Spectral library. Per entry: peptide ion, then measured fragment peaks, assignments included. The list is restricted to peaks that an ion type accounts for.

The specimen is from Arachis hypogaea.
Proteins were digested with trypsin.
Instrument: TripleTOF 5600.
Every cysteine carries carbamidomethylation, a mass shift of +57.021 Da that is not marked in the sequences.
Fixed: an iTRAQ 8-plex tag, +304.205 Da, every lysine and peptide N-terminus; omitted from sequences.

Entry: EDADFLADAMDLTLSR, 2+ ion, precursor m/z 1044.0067
175.12   352 y1 / 305.21   463 whole tag / 434.25   466 b1 / 549.28   976 b2 /
589.36   475 y5 / 620.32   203 b3 / 735.35   754 b4 / 882.40   239 b5 /
906.47   999 y8 / 995.50   249 b6 / 1021.50   223 y9 / 1035.01   161 prec-H2O^2 /
1092.55   238 y10 / 1181.57   301 b8 / 1205.63   152 y11 / 1352.70   472 y12 /
1498.66   151 b11
Est. probability: 0.99

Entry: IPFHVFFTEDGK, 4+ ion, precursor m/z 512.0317
102.05   52 imm. E / 110.07   708 imm. H / 305.21   235 whole tag / 382.19   113 internal-PFH /
390.30   91 a1 / 418.29   999 b1 / 451.32   235 y1 / 481.26   61 internal-PFHV /
508.34   110 y2 / 623.37   108 y3 / 634.42   87 a3 / 638.36   62 b8-H2O^2 /
662.42   330 b3 / 771.47   138 a4 / 799.47   447 b4 / 898.54   258 b5 /
1045.59   103 b6
Est. probability: 0.99

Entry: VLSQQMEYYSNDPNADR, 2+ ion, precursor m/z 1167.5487
175.12   133 y1 / 283.14   43 internal-PNA / 305.22   129 whole tag / 398.17   51 internal-DPNA /
404.28   154 b1 / 517.37   165 b2 / 555.26   74 y5-NH3 / 572.28   703 y5 /
586.38   64 b3-H2O / 604.39   41 b3 / 732.47   40 b4 / 860.51   92 b5 /
888.39   81 y8 / 991.59   81 b6 / 1051.44   73 y9 / 1120.59   83 b7 /
1158.55   113 prec-H2O^2 / 1214.53   81 y10 / 1283.66   81 b8 / 1343.56   61 y11 /
1446.70   53 b9 / 2334.08   999 prec
Est. probability: 0.99

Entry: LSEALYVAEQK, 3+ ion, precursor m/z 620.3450
136.07   999 imm. Y / 305.21   277 whole tag / 418.29   348 b1 / 451.32   766 y1 /
505.32   227 b2 / 561.36   222 y2-H2O / 562.33   232 y2-NH3 / 579.37   346 y2 /
634.38   280 b3 / 687.40   194 b4-H2O / 705.41   350 b4 / 708.41   346 y3 /
761.43   206 y4-H2O / 779.46   438 y4 / 818.49   951 b5 / 878.52   197 y5 /
981.57   162 b6
Est. probability: 0.99